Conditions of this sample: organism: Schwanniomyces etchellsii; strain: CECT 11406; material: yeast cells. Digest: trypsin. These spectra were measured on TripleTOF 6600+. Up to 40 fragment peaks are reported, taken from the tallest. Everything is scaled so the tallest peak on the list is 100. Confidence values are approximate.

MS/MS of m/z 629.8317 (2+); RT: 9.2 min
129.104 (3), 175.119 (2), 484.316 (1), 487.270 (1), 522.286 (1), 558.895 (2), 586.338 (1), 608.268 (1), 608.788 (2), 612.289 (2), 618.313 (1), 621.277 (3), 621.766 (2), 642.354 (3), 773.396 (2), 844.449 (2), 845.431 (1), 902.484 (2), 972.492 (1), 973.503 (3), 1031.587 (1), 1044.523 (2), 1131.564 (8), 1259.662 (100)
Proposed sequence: KSAAGAMGPELAR (fairly high)
Modified residues: none; Share of listed intensity explained: 5%
Assignments:
175.119	y1
642.354	y6
773.396	y7
972.492	y10